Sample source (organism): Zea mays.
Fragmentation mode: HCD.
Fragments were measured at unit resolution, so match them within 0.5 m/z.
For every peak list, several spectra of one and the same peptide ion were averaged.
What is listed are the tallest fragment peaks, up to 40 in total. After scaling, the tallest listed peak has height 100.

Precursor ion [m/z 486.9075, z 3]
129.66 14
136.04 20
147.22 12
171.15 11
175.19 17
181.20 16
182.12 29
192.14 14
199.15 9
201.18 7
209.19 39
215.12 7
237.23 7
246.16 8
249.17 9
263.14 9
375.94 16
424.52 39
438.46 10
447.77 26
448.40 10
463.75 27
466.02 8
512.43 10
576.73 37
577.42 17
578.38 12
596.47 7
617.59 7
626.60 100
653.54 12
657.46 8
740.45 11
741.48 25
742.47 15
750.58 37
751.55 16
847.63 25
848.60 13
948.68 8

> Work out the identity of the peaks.
147.22 -> y1 +K | 246.16 -> y2 +V | 596.47 -> y5 +PRP | 653.54 -> y6 +G | 750.58 -> y7 +P | 375.94 -> y7(2+) | 847.63 -> y8 +P | 424.52 -> y8(2+) | 948.68 -> y9 +T | 263.14 -> b2 +DM[+15.9949] | 466.02 -> y9-H2O(2+) | 751.55 -> y7 iso1 | 848.60 -> y8 iso1

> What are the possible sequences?
- DM[+15.9949]TM[+15.9949]TPPGPRPVK, firm, 99%

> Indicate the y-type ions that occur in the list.
y1, y2, y5, y6, y7, y8 and y9.

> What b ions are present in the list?
b2.

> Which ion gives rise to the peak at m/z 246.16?
The identity of the m/z 246.16 peak is y2: the last 2 residues (VK), charge 1+.